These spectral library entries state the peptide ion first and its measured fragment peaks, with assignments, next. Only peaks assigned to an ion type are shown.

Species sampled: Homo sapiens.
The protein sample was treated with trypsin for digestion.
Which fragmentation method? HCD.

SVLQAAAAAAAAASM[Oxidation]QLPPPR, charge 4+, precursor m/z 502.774
115.087 = 0.02 = internal-AA-CO
143.082 = 0.03 = internal-AA
159.113 = 0.13 = a2
175.120 = 0.02 = y1
187.108 = 0.10 = b2
214.119 = 0.03 = internal-AAA
233.643 = 0.09 = y4^2
235.076 = 0.01 = internal-SM[Oxidation]
242.151 = 0.03 = internal-LQ
272.173 = 0.03 = y2
276.102 = 0.03 = internal-M[Oxidation]Q
285.157 = 0.02 = internal-AAAA
300.193 = 0.02 = b3
313.187 = 0.01 = internal-LQA
363.134 = 0.04 = internal-SM[Oxidation]Q
369.226 = 0.10 = y3
434.172 = 0.03 = internal-ASM[Oxidation]Q
466.279 = 1.00 = y4
471.249 = 0.02 = y8^2
476.218 = 0.01 = internal-SM[Oxidation]QL
481.279 = 0.01 = b5-H2O
498.268 = 0.02 = precursor-H2O^4
499.285 = 0.03 = b5
506.767 = 0.02 = y9^2
542.285 = 0.02 = y10^2
552.320 = 0.02 = b6-H2O
570.326 = 0.03 = b6
577.808 = 0.02 = y11^2
579.366 = 0.05 = y5
623.355 = 0.02 = b7-H2O
624.340 = 0.02 = b7-NH3
641.363 = 0.05 = b7
694.389 = 0.02 = b8-H2O
707.422 = 0.03 = y6
712.402 = 0.07 = b8
765.429 = 0.03 = b9-H2O
783.439 = 0.08 = b9
836.469 = 0.01 = b10-H2O
854.472 = 0.05 = b10
925.516 = 0.01 = b11
941.493 = 0.02 = y8
Match confidence: 0.99

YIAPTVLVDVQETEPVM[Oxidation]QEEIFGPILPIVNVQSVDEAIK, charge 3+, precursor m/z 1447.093
147.113 = 0.04 = y1
155.082 = 0.04 = internal-GP
183.149 = 0.17 = internal-PI-CO
211.144 = 0.17 = internal-PI
260.197 = 0.04 = y2
268.165 = 0.09 = internal-GPI
276.101 = 0.03 = internal-M[Oxidation]Q
277.154 = 0.04 = b2
280.165 = 0.04 = internal-PTV-H2O
298.176 = 0.05 = internal-PTV
310.212 = 0.03 = internal-PIV
316.114 = 0.03 = internal-DEA
324.228 = 0.10 = internal-PIL
331.232 = 0.05 = y3
344.163 = 0.07 = internal-PVM[Oxidation]
381.248 = 0.06 = internal-GPIL
387.150 = 0.04 = internal-QEE
405.144 = 0.03 = internal-M[Oxidation]QE
411.260 = 0.07 = internal-PTVL
415.233 = 0.04 = internal-IFGP
424.256 = 0.02 = internal-PIVN
460.275 = 0.04 = y4
472.221 = 0.08 = internal-PVM[Oxidation]Q
510.327 = 0.06 = internal-PTVLV
523.326 = 0.05 = internal-PIVNV
534.187 = 0.06 = internal-M[Oxidation]QEE
575.302 = 0.14 = y5
601.261 = 0.08 = internal-PVM[Oxidation]QE
625.354 = 0.07 = internal-PTVLVD
627.354 = 0.07 = b6-H2O
645.359 = 0.10 = b6
651.385 = 0.02 = internal-PIVNVQ
674.374 = 0.03 = y6
706.392 = 0.17 = y13^2
730.307 = 0.21 = internal-PVM[Oxidation]QEE
740.432 = 0.03 = b7-H2O
758.444 = 0.07 = b7
761.403 = 0.10 = y7
762.934 = 0.11 = y14^2
839.500 = 0.03 = b8-H2O
857.513 = 0.12 = b8
868.004 = 0.10 = y16^2
868.503 = 0.14 = y16^2 13C
872.437 = 0.04 = y8-NH3
889.462 = 0.12 = y8
988.535 = 0.06 = y9
1071.611 = 0.09 = b10
1102.571 = 0.23 = y10
1201.643 = 0.16 = y11
1328.698 = 0.04 = b12
1394.743 = 0.03 = y13-NH3
1411.776 = 1.00 = y13
1429.750 = 0.03 = b13
1524.854 = 0.14 = y14
1540.788 = 0.05 = b14-H2O
1558.804 = 0.09 = b14
1734.994 = 0.15 = y16
1792.023 = 0.15 = y17
1939.091 = 0.07 = y18
Match confidence: 0.99